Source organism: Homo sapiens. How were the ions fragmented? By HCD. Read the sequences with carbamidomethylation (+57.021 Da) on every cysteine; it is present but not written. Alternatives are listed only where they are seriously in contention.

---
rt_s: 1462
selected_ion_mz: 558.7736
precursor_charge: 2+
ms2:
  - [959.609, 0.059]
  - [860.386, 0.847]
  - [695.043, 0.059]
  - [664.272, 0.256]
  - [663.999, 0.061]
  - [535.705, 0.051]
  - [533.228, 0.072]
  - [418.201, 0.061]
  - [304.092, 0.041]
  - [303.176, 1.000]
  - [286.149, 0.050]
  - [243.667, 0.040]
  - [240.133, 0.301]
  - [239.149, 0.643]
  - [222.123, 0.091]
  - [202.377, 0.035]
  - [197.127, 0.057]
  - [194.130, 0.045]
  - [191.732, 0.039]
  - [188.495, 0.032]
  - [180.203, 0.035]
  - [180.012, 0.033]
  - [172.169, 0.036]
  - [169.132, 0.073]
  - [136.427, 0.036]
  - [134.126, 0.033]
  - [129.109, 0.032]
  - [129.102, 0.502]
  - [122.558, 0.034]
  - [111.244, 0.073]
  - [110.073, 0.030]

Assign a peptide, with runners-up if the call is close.
QKPVMDDQR
P(correct): 99%

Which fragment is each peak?
y2 303.18 | y3 418.20 | y4 533.23 | y5 664.27 | y7 860.39 | y2-NH3 286.15 | b2-H2O 239.15 | b2-NH3 240.13 | int(PV-CO) 169.13 | int(PV) 197.13

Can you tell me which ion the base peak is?
m/z 303.176 is due to y2, that is, the last 2 residues (QR), charge 1+.

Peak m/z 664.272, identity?
For m/z 664.272, the assignment is y5: the last 5 residues (MDDQR), charge 1+.

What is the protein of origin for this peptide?
HLA class II histocompatibility antigen gamma chain (CD74, P04233), residues 13 to 21.

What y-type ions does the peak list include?
y2, y3, y4, y5 and y7.